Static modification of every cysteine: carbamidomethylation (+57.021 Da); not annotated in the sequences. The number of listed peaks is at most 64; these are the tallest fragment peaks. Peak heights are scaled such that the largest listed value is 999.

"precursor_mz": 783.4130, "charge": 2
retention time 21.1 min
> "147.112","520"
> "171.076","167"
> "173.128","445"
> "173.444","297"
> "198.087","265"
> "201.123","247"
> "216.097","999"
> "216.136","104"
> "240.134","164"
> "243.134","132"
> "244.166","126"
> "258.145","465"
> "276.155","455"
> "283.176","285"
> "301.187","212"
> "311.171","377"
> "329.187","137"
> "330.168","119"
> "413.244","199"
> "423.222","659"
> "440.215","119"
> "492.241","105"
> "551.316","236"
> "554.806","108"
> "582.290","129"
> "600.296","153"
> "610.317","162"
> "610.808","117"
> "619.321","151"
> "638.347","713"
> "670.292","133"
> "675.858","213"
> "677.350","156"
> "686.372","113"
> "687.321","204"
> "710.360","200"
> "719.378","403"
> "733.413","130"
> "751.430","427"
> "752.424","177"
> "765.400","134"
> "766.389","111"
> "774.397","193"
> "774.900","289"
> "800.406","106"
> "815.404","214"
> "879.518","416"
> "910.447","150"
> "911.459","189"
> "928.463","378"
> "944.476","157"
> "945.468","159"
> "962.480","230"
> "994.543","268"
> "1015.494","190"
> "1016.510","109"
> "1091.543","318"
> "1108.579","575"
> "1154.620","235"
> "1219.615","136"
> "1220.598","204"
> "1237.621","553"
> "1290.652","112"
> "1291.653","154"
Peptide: GASLENDKISKFEK (99%)
Elemental formula: C68H112N18O24
Precursor mass error: +1.1 ppm
Matched intensity: 75%
Source protein: Fructose-1,6-bisphosphatase (glpX, D5RCD7)
Fragment matches:
- b(3), 216.097
- y(5), 638.347
- y(3), 423.222
- y(9), 1108.579
- y(10), 1237.621
- y(1), 147.112
- y(2)-18, 258.145
- y(2), 276.155
- int. SL-28, 173.128
- y(6), 751.430
- y(7), 879.518
- y(12)(2+), 719.378
- b(9), 928.463
- b(4)-18, 311.171
- precursor-17(2+), 774.900
- y(8), 994.543
- b(3)-18, 198.087
- int. SL, 201.123
- y(4), 551.316
- b(8), 815.404
- y(11)(2+), 675.858
- a(4), 301.187
- y(10)-17, 1220.598
- b(13)(2+), 710.360
- precursor-18(2+), 774.397
- b(10), 1015.494
- b(9)-17, 911.459
- y(10)-18(2+), 610.317
- b(12) M+1, 1291.653
- y(10)(2+), 619.321
- b(9)-18, 910.447
- b(4), 329.187
- y(10)-18, 1219.615
- int. LE, 243.134
- y(6)-18, 733.413
- b(5)-18, 440.215
- y(10)-17(2+), 610.808
- b(12), 1290.652
- y(9)(2+), 554.806
- int. SKFE, 492.241

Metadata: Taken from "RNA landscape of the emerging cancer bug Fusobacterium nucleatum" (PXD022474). The biological source of the sample is Fusobacterium nucleatum subsp. nucleatum ATCC 23726. Recorded for this sample: strain: ATCC 23726. The peptides come from proteins digested with trypsin. Tandem mass spectra were obtained on Orbitrap Fusion by means of HCD fragmentation.